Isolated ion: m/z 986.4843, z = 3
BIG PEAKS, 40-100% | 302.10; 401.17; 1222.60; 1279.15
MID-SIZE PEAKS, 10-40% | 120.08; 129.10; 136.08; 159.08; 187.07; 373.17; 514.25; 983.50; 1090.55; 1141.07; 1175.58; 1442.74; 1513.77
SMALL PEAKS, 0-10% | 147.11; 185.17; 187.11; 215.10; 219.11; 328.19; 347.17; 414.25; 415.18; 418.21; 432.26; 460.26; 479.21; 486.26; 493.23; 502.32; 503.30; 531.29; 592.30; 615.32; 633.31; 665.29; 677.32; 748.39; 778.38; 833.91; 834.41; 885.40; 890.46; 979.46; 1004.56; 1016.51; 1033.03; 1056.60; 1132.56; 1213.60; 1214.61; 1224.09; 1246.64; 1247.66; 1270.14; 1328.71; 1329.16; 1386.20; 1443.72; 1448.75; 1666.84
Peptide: DADVLYTDVWISMSDKNKQMDEILK, probability 0.99
Modifications: none | Elemental formula: C129H205N31O44S2 | Explained intensity: 70% | Cleavages seen: 15 of 24 | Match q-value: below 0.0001 | From protein: Ornithine carbamoyltransferase (argF, Q6LZS1) | Protein positions: 214-238 | Protein's organism: Methanococcus maripaludis | Neutral mass: 2956.431 Da | Residues whose order the peaks leave open: D1-A2, S12-M13, S14-N17, K18-Q19, M20-D21, E22-L24
Fragment annotation: 147.11: y1 | 502.32: y4 | 748.39: y6 | 1004.56: y8 | 1448.75: y12 | 1666.84: y14 | 833.91: y14^2 | 890.46: y15^2 | 983.50: y16^2 | 1033.03: y17^2 | 1090.55: y18^2 | 1141.07: y19^2 | 1222.60: y20^2 | 1279.15: y21^2 | 1386.20: y23^2 | 187.07: b2 | 302.10: b3 | 401.17: b4 | 514.25: b5 | 677.32: b6 | 129.10: y1-H2O | 1132.56: y19-NH3^2 | 1213.60: y20-H2O^2 | 1270.14: y21-H2O^2 | 159.08: a2 | 373.17: a4 | 187.11: int. DV-CO | 215.10: int. DV | 328.19: int. DVL | 493.23: int. LYTD | 136.08: imm. Y | 834.41: y14^2 isotope

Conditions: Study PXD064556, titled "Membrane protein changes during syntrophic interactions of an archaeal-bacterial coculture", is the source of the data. Species in the dataset: Nitratidesulfovibrio vulgaris str. Hildenborough and Methanococcus maripaludis S2. Sample conditions: treatment: monoculture; material: whole cells; medium: CCMA medium, anaerobic, 37 °C; time: stationary phase. The protease here was trypsin. Instrument used: Orbitrap Exploris 480. Fragmentation used: HCD.